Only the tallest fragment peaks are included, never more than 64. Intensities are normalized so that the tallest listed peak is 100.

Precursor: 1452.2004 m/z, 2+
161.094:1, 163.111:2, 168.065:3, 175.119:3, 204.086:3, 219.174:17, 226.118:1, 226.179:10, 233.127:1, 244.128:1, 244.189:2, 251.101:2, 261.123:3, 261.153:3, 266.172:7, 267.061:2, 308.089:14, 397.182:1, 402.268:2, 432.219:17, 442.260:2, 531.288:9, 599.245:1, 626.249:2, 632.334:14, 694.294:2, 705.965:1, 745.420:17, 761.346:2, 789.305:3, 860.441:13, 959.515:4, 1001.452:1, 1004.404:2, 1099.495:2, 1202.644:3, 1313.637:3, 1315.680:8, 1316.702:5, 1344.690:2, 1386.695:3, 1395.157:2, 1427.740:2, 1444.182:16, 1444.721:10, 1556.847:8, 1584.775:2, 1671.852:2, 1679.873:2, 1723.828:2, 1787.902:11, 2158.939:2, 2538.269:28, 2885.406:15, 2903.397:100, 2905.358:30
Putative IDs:
#1 N[Deamidated]YSPYYNTIDDLKDQIVDLTVGNNK | 0.70
Assigned peaks:
| m/z | ion |
|---|---|
| 2903.397 | prec |
| 2538.269 | y22 |
| 432.219 | y4 |
| 745.420 | y7 |
| 632.334 | y6 |
| 860.441 | y8 |
| 531.288 | y5 |
| 1315.680 | y12 |
| 1556.847 | y14 |
| 959.515 | y9 |
| 789.305 | b6 |
| 261.153 | y2 |
| 251.101 | a2 |
| 2158.939 | b18 |
| 1004.404 | b8 |
| 626.249 | b5 |
| 244.128 | y2-NH3 |

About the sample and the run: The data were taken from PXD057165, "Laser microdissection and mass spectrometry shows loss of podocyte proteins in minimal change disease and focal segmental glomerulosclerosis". Sample source (organism): Homo sapiens. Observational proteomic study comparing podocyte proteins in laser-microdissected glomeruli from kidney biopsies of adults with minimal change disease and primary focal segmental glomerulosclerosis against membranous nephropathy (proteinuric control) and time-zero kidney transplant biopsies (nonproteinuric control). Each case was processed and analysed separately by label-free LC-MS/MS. Conditions of this sample: material: kidney glomeruli (laser-microdissected, FFPE biopsy); clinical group: primary focal segmental glomerulosclerosis. Enzyme: trypsin. These spectra were measured on Q Exactive.